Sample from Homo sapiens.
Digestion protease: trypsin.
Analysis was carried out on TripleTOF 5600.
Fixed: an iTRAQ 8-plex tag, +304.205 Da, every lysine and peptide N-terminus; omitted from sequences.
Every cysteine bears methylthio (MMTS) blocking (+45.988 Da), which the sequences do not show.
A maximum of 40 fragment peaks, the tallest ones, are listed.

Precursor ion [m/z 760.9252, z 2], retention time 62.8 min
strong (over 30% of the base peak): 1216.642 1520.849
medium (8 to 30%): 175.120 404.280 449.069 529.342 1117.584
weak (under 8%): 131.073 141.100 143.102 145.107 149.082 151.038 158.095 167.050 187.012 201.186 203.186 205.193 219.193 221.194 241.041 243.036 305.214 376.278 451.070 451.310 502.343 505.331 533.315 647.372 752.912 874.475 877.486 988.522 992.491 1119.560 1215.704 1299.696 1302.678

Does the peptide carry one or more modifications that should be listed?
Negative.

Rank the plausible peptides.
VENMVDQLLR [very strong, 99%]

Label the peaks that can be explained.
y1 (175.12), y4 (529.34), y7 (874.48), y8 (988.52), y9 (1117.58), b1 (404.28), b2 (533.32), b3 (647.37), b5 (877.49), b6 (992.49), y1-NH3 (158.10), b8-NH3 (1216.64), a2 (505.33), tag ion (305.21)

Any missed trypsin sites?
Count: 0.

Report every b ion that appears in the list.
b1, b2, b3, b5 and b6.